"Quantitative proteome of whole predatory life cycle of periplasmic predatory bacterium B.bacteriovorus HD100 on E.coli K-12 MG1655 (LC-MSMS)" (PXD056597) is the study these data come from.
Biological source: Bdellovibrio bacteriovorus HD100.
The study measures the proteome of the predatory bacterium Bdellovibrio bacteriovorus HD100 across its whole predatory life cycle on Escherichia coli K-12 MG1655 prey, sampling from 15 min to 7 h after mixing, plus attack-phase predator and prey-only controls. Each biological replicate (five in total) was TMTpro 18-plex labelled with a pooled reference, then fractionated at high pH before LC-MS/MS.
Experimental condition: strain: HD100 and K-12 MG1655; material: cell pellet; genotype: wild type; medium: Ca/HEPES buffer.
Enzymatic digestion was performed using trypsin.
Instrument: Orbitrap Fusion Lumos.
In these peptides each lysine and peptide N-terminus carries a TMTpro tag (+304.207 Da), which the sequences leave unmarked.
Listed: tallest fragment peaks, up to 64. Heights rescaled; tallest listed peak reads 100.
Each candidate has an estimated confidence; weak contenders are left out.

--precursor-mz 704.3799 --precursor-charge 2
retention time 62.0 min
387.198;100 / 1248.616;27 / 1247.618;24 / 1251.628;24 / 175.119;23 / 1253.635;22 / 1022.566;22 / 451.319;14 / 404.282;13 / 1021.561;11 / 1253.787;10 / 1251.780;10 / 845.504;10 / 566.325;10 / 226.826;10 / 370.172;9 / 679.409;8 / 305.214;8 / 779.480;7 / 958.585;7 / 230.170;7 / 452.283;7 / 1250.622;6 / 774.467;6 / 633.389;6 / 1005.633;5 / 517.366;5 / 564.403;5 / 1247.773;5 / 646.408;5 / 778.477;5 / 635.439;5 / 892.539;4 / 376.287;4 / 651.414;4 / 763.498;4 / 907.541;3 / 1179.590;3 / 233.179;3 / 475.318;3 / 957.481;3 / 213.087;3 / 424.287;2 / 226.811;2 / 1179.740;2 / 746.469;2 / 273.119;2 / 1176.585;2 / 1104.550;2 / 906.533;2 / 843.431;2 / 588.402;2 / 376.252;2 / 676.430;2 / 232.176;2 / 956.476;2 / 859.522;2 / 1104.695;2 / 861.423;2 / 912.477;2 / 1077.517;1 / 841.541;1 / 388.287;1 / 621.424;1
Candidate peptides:
1. FNLVQDPDR (0.99)
Molecular formula: C56[13C]7H99N15[15N]2O19 | Matched intensity: 38% | Cleavages seen: 7 of 8 | Protein's organism: Bdellovibrio bacteriovorus | Measured neutral mass: 1406.745 Da | Residues whose order the peaks leave open: P7-D8
Peaks accounted for:
387.20  y_3
175.12  y_1
1021.56  b_6
566.33  b_2
370.17  y_3-NH3
679.41  b_3
305.21  whole tag
452.28  b_1
778.48  b_4
651.41  a_3
424.29  a_1
273.12  y_2-NH3
906.53  b_5
956.48  y_8
Another precursor seems to contribute: VIEQAIK (2+, m/z 704.95): y_1 451.32, b_2 517.37, y_2 564.40, y_3 635.44, b_3 646.41, y_4 763.50, b_4 774.47, b_5 845.50, y_5 892.54, b_6 958.59